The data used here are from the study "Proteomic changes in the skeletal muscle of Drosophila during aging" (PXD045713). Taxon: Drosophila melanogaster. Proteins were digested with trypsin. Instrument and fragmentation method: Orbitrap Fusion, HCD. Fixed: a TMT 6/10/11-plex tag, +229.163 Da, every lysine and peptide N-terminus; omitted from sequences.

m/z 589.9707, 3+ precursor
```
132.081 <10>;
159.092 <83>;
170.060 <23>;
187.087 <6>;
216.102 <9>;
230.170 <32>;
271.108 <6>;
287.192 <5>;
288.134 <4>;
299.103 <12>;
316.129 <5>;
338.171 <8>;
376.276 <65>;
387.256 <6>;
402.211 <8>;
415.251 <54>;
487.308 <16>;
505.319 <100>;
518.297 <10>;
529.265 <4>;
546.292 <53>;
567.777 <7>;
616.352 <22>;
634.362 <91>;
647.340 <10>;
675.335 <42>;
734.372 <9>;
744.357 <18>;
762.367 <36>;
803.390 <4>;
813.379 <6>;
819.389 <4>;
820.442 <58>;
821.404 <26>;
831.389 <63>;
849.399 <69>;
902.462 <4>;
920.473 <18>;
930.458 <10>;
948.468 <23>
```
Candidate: GQMESSVWEEK [secure]
Mods: only the fixed ones; Formula: C71[13C]8H124N16[15N]2O25S; Theoretical neutral mass: 1766.8915 Da; Precursor mass error: -0.7 ppm; Protein: Persulfide dioxygenase ETHE1, mitochondrial (CG30022;CG30023, Q86PD3); Protein's organism: Drosophila melanogaster; Precursor neutral mass: 1766.890 Da
Annotated peaks:
```
132.081 <10> (none);
159.092 <83> (immonium W);
170.060 <23> (none);
187.087 <6> (none);
216.102 <9> (none);
230.170 <32> (tag ion);
271.108 <6> (none);
287.192 <5> (b1);
288.134 <4> (int WE-CO);
299.103 <12> (none);
316.129 <5> (int WE);
338.171 <8> (none);
376.276 <65> (y1);
387.256 <6> (a2);
402.211 <8> (y4-NH3 2+);
415.251 <54> (b2);
487.308 <16> (y2-H2O);
505.319 <100> (y2);
518.297 <10> (a3);
529.265 <4> (b3-NH3);
546.292 <53> (b3);
567.777 <7> (none);
616.352 <22> (y3-H2O);
634.362 <91> (y3);
647.340 <10> (a4);
675.335 <42> (b4);
734.372 <9> (a5);
744.357 <18> (b5-H2O);
762.367 <36> (b5);
803.390 <4> (none);
813.379 <6> (none);
819.389 <4> (none);
820.442 <58> (y4);
821.404 <26> (a6);
831.389 <63> (b6-H2O);
849.399 <69> (b6);
902.462 <4> (none);
920.473 <18> (a7);
930.458 <10> (b7-H2O);
948.468 <23> (b7)
```